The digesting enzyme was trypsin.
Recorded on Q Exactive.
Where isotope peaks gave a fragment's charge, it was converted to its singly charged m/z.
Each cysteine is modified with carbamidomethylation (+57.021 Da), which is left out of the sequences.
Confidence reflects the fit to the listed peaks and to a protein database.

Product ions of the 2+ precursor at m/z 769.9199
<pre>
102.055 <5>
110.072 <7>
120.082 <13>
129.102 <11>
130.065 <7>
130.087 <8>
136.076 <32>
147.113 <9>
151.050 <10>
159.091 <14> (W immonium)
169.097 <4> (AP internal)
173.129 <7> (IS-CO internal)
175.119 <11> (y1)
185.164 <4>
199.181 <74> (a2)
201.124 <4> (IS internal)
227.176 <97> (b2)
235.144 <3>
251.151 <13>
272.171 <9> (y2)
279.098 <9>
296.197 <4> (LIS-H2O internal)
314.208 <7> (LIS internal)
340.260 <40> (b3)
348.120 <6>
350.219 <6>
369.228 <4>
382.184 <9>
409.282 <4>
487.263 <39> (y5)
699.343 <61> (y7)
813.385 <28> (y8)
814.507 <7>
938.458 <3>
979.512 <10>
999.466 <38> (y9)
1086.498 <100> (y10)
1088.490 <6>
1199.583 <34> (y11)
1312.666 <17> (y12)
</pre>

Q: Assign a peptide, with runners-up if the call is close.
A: LILISWNPDSGAPR
Estimated confidence: 99%
Other contenders: none in contention

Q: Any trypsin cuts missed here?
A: It has none.

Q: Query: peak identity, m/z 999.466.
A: m/z 999.466 is y9: the last 9 residues (WNPDSGAPR), charge 1+.